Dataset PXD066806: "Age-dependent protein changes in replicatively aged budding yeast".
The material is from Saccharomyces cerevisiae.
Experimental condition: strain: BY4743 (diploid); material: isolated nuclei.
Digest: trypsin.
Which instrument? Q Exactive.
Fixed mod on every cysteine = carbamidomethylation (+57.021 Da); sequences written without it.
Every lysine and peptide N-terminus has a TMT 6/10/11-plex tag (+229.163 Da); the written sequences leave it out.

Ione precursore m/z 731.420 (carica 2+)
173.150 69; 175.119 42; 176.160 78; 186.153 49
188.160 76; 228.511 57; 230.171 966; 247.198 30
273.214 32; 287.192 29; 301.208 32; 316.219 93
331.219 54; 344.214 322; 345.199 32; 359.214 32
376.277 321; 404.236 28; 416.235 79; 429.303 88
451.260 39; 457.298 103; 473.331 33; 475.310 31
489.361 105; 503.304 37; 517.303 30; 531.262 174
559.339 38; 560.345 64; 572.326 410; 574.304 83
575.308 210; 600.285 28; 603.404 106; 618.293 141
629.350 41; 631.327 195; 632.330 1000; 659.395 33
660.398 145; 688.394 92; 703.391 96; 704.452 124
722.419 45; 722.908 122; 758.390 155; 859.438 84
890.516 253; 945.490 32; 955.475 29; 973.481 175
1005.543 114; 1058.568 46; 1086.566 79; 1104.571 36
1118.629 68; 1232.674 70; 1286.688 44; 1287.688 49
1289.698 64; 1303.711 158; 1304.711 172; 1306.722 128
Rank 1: NLDGETNLK, probability 0.99
Modifications: only the fixed ones; Chemical formula: C57[13C]8H110N14[15N]2O21; Matched intensity: 50%; Bonds covered: 8 of 8; Neutral mass: 1460.825 Da; Stretches of unproven order: none
Peak assignments:
230.171  whole tag
316.219  a1
344.214  b1
376.277  y1
429.303  a2
457.298  b2
489.361  y2
572.326  b3
603.404  y3
629.350  b4
704.452  y4
722.419  prec-H2O^2+
722.908  prec-NH3^2+
758.390  b5
859.438  b6
890.516  y6
945.490  a7
955.475  b7-H2O
973.481  b7
1005.543  y7
1058.568  a8
1086.566  b8
1118.629  y8